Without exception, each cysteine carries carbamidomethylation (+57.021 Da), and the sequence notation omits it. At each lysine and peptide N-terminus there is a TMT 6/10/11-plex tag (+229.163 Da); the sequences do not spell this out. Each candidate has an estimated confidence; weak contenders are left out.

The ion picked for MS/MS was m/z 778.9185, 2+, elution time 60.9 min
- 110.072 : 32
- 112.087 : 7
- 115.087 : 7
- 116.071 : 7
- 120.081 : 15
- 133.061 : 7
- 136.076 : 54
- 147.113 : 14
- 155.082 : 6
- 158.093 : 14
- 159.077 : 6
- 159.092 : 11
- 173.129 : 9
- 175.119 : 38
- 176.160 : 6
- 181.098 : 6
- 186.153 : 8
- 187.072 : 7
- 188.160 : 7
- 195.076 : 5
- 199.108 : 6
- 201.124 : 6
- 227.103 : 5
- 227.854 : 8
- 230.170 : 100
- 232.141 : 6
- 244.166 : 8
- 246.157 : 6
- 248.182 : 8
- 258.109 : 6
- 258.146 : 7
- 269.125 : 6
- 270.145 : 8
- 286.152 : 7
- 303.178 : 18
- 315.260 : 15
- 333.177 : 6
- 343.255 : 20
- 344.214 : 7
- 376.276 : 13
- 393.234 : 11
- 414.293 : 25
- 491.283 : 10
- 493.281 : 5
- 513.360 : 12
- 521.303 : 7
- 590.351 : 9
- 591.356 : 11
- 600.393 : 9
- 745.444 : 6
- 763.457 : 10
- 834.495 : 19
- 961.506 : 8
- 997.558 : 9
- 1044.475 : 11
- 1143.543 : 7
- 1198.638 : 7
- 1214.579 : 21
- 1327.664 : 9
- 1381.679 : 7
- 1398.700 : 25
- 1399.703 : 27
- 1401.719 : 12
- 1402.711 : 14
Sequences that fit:
- IAVSYAYQEQR: very strong
Bonds covered: 9 of 10 | Measured neutral mass: 1555.822 Da | Stretches of unproven order: Q8-E9
Fragment ions: Imm-R-NH3 (112.087), Imm-Y (136.076), y1-NH3 (158.093), y1 (175.119), intact tag (230.170), AVS internal (258.146), y2-NH3 (286.152), y2 (303.178), a1 (315.260), b1 (343.255), b2 (414.293), b3 (513.360), b4 (600.393), b5-H2O (745.444), b5 (763.457), b6 (834.495), b7 (997.558), y8 (1044.475), y9 (1143.543), y10 (1214.579)

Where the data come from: Sample from Drosophila melanogaster. Recorded for this sample: extract: iPOND streptavidin pull-down of EdU-labelled nascent chromatin; multiplexed conditions: EdU pulse and thymidine chase replicates. Enzymatic digestion was performed using trypsin. The experiment used HCD for fragmentation.